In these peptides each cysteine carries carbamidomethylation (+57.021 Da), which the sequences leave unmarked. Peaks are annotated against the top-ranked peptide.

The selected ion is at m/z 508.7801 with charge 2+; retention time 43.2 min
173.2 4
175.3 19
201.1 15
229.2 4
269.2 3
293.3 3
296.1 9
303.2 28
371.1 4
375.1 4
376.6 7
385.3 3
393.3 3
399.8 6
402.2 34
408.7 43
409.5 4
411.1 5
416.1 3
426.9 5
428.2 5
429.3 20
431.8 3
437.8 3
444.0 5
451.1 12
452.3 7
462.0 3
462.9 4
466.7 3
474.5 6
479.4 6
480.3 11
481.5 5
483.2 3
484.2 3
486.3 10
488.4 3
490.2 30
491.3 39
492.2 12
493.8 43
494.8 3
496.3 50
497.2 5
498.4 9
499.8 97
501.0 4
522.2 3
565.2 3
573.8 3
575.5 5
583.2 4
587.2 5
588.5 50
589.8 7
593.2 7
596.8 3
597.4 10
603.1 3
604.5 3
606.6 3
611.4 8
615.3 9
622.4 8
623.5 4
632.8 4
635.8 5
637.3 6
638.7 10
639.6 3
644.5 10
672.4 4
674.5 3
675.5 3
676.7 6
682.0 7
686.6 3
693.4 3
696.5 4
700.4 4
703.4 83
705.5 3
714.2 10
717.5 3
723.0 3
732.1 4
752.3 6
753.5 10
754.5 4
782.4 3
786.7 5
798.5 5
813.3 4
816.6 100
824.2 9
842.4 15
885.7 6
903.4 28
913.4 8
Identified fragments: 816.6 is y6, 499.8 is precursor-18^2+, 703.4 is y5, 588.5 is y4, 408.7 is y6^2+, 402.2 is y3, 903.4 is y7, 303.2 is y2, 429.3 is b4, 175.3 is y1, 201.1 is b2, 842.4 is b7, 597.4 is b5-18, 615.3 is b5, 296.1 is b3-18, 798.5 is y6-18, 696.5 is b6-18, 173.2 is a2
Rank 1: LSLDWVQR (prob. 99%)
Modifications: none
Molecular formula: C46H73N13O13
Share of listed intensity explained: 51%
Bonds covered: 7 of 7
Observed mass: 1015.546 Da
Stretches of unproven order: none

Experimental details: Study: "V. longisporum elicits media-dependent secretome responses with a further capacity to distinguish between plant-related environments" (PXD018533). Sampled organism(s): Verticillium longisporum. Sample details: strain: Vl43; material: culture supernatant (exoproteome); medium: simulated xylem medium; time: 4 days in test medium after 4 days pre-culture. Peptides were generated by digestion with trypsin. Which instrument and fragmentation? LTQ Orbitrap Velos and CID. Fragment tolerance: 0.5 m/z.